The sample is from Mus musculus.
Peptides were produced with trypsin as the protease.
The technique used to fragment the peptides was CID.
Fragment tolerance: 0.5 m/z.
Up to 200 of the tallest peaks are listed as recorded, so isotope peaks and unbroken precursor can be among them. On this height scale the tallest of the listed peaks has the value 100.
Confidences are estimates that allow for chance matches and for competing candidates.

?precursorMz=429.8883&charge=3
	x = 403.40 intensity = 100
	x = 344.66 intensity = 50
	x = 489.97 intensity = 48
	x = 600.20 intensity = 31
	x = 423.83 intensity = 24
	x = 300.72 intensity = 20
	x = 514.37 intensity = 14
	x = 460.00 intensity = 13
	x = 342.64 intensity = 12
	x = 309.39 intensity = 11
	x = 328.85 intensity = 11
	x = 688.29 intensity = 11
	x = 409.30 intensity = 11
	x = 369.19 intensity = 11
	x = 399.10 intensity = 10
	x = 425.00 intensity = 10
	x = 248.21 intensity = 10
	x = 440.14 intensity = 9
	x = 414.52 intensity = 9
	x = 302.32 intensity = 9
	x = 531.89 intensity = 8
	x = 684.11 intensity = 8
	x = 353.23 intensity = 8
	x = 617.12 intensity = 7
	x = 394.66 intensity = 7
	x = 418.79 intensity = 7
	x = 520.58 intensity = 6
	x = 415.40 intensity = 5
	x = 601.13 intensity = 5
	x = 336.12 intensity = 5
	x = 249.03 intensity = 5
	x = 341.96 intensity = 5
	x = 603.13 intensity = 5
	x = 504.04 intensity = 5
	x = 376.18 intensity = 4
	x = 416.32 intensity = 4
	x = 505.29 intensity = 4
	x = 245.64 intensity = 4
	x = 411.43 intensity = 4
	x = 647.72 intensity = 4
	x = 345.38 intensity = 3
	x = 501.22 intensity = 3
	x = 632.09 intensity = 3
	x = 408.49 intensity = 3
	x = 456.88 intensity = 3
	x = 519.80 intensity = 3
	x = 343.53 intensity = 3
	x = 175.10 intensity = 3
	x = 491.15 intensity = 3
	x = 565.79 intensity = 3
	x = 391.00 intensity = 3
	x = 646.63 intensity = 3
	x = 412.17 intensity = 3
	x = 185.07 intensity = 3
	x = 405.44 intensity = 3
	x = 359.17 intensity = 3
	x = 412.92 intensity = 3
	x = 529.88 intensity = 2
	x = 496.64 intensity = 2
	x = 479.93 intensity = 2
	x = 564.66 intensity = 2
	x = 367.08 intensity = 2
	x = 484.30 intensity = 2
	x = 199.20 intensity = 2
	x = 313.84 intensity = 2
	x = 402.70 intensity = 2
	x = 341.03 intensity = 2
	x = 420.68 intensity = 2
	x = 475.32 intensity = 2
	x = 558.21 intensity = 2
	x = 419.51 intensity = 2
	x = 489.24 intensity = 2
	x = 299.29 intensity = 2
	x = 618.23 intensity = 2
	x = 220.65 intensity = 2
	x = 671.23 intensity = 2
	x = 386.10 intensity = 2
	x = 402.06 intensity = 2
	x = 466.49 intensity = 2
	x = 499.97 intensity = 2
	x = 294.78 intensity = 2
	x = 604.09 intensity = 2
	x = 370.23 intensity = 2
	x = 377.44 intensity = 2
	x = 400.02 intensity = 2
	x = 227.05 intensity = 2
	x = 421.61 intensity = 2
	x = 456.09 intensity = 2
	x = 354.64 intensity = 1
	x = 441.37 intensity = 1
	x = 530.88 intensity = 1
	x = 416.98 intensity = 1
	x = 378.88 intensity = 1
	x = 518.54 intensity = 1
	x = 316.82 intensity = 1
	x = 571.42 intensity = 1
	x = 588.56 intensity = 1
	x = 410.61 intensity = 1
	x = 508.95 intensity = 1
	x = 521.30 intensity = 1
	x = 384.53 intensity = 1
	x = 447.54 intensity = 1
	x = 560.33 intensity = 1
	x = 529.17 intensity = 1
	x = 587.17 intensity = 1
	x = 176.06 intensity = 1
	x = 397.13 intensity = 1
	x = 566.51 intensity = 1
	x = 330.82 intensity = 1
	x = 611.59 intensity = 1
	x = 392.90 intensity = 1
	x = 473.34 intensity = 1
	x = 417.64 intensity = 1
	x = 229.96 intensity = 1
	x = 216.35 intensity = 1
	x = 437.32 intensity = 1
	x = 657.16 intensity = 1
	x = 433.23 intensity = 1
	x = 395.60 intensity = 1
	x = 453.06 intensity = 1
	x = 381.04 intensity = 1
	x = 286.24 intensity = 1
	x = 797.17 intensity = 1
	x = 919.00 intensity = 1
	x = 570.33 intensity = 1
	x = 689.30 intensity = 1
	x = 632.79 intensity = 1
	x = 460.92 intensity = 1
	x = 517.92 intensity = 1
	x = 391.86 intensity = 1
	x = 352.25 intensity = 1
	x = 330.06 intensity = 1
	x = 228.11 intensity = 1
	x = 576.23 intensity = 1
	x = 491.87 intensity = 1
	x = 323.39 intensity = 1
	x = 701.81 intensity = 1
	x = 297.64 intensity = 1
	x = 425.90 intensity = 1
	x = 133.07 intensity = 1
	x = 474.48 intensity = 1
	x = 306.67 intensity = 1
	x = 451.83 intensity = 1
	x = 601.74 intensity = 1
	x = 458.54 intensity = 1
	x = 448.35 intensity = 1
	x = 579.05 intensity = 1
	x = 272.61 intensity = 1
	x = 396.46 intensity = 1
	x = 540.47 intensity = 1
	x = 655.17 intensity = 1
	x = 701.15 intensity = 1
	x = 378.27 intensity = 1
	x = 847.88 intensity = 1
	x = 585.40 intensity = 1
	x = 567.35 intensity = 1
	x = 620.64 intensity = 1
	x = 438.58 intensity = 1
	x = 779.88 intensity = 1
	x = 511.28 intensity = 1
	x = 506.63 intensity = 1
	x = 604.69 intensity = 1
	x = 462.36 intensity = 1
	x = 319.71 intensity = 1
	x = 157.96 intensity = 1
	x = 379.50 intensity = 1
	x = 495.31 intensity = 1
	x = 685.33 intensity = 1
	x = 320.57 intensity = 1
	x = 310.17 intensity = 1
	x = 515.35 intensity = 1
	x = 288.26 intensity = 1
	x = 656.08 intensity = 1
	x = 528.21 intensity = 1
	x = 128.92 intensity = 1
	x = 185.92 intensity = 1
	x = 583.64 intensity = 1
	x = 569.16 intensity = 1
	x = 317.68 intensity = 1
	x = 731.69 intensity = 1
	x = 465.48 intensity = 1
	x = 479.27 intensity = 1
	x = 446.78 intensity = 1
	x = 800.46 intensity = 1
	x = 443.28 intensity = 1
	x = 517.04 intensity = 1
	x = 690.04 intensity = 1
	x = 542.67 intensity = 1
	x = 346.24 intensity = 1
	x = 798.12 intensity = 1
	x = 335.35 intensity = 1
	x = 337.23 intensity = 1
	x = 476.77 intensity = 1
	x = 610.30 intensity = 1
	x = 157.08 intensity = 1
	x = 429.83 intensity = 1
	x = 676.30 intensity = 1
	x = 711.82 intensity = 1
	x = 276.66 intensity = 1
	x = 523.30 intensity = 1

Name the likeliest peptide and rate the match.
{"(+229.16)-C(+57.02)NLAC(+57.02)APPR": "95%"}

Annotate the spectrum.
175.10 y1, 185.07 y3^2, 300.72 y5^2, 309.39 b3^2, 344.66 b4^2, 369.19 y3, 370.23 y3+i, 423.83 p-18^3, 440.14 y4, 460.00 b6^2, 600.20 y5, 601.13 y5+i, 688.29 b4, 689.30 b4+i

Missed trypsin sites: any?
Missed cleavages: none.

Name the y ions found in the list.
y1, y3, y4 and y5.

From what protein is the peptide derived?
Large proline-rich protein BAG6 (Bag6, Q9Z1R2), residues 346 to 354.

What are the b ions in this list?
b3, b4 and b6.